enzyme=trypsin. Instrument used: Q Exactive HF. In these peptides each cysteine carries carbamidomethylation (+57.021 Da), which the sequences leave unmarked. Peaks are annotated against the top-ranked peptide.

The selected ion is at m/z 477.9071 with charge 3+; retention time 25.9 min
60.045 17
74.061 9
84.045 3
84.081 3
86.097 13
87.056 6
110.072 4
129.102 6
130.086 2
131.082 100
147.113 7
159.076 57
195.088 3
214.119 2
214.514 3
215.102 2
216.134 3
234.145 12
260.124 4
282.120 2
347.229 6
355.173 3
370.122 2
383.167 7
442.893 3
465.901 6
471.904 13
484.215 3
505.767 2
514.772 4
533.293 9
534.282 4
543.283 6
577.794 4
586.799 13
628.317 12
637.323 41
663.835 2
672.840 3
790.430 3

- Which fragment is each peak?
  m/z 147.11: y1
m/z 74.06: y1^2
m/z 234.15: y2
m/z 347.23: y3
m/z 533.29: y5
m/z 790.43: y8
m/z 514.77: y10^2
m/z 543.28: y11^2
m/z 586.80: y12^2
m/z 637.32: y13^2
m/z 672.84: y14^2
m/z 159.08: b2
m/z 260.12: b3
m/z 129.10: y1-H2O
m/z 130.09: y1-NH3
m/z 216.13: y2-H2O
m/z 505.77: y10-H2O^2
m/z 534.28: y11-H2O^2
m/z 577.79: y12-H2O^2
m/z 628.32: y13-H2O^2
m/z 663.84: y14-H2O^2
m/z 60.05: a1
m/z 131.08: a2
m/z 471.90: p-H2O^3
m/z 195.09: internal GH
m/z 282.12: internal SGH
m/z 383.17: internal TSGH
m/z 84.05: Imm-E-H2O
m/z 84.08: Imm-K-NH3
m/z 86.10: Imm-L/I
m/z 110.07: Imm-H

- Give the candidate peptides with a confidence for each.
  SATSGHTGSLGEISK
Match confidence: very high, 99%

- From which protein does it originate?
  Ribosome maturation protein SDO1/SBDS N-terminal domain-containing protein (CNAG_06075, J9W025), residues 53 to 67.

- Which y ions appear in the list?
  y1, y2, y3, y5, y8, y10, y11, y12, y13 and y14.

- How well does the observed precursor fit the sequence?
  The calculated m/z equals 477.9073; accordingly, the error equals -0.5 ppm.

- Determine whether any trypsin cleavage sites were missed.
  None.